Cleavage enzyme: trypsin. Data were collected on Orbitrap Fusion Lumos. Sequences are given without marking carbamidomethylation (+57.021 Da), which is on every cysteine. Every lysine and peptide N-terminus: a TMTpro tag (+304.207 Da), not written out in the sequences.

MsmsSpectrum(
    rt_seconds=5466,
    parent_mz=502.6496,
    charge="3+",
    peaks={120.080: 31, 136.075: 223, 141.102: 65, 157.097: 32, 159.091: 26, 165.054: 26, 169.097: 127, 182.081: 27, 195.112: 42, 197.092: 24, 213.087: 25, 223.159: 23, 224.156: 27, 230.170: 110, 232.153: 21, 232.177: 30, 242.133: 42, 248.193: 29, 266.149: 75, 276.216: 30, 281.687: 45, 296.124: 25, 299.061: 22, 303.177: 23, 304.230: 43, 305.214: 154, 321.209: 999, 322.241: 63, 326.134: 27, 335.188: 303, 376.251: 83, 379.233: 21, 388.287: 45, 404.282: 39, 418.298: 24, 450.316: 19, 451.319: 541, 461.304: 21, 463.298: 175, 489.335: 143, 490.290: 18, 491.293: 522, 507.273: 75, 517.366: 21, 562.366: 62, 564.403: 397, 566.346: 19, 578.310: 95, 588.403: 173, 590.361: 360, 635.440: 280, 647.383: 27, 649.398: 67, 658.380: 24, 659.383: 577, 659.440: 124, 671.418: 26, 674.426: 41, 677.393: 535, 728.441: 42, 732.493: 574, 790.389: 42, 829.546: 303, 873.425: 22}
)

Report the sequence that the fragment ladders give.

Converting the precursor at m/z 502.6496 (3+) to neutral mass gives 1504.927 Da.

y-ion ladder, read starting at the C-terminus, from H2O plus a proton (19.018):
y1 451.319: +432.301 = K(+304.21)
y2 564.403: +113.084 = L/I
y3 635.440: +71.037 = A
y4 732.493: +97.053 = P
y5 829.546: +97.053 = P
From the end of the y ladder to the whole peptide (MH+): 676.39 = unidentified residues

b-ion ladder, read starting at the N-terminus, from a single proton (1.007):
b1 491.293: +490.286 = W with the terminal +304.21
b2 590.361: +99.068 = V
b3 677.393: +87.032 = S

Result: WVSPPALK, 1504.926 Da (calculated). Note that the steps do not separate L from I.

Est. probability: 99%
Marked peaks: y1 at 451.32 | y2 at 564.40 | y3 at 635.44 | y4 at 732.49 | y5 at 829.55 | b1 at 491.29 | b2 at 590.36 | b3 at 677.39 | b3-18 at 659.38 | a1 at 463.30 | a2 at 562.37 | a3 at 649.40 | internal-PA-28 at 141.10 | internal-PA at 169.10 | internal-PP at 195.11 | internal-PPA at 266.15 | internal-PPAL at 379.23 | Imm-W at 159.09 | cleaved tag at 305.21